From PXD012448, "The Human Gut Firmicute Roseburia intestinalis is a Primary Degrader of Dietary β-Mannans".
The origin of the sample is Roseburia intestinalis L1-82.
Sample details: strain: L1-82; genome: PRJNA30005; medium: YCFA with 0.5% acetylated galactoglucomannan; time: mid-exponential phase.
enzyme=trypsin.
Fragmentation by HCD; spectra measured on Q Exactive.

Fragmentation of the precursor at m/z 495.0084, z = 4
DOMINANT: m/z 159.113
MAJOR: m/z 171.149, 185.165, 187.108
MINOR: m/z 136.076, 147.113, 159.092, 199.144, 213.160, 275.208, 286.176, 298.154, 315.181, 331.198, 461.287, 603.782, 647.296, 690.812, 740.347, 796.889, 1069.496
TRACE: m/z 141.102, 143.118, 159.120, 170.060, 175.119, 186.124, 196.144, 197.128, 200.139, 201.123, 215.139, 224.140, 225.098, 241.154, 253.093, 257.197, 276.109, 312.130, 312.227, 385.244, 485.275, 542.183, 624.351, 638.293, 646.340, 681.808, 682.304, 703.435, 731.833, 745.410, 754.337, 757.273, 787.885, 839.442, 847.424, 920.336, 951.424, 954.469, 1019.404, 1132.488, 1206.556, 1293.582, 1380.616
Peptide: SVVVLVSSHDDNTYWKK (firm, 99%)
Modified residues: none
Theoretical neutral mass: 1976.0003 Da
Bonds covered: 14 of 16
From protein: Peptidase C39-like domain-containing protein (RIL182_01041, C7G6M4)
Location: 209-225
Measured neutral mass: 1976.004 Da
Order not fixed by the main ion series: S1-V2, N12-T13
Marked peaks:
  159.113 a2+
  171.149 int VV-CO
  187.108 b2+
  185.165 int VL-CO
  690.812 y11++
  199.144 int VV
  213.160 int VL
  796.889 y13++
  159.092 imm W
  275.208 y2+
  740.347 y12++
  147.113 y1+
  136.076 imm Y
  603.782 y9++
  461.287 y3+
  1069.496 y8+
  286.176 b3+
  647.296 y10++
  315.181 int WK
  312.227 int VVL
  1380.616 y11+
  954.469 y7+
  624.351 y4+
  682.304 y11-NH3++
  681.808 y11-H2O++
  225.098 int SH
  257.197 y2-H2O+
  787.885 y13-H2O++
  1293.582 y10+
  312.130 int SSH
  839.442 y6+
  1206.556 y9+
  638.293 y10-H2O++
  253.093 int HD
  385.244 b4+
  731.833 y12-NH3++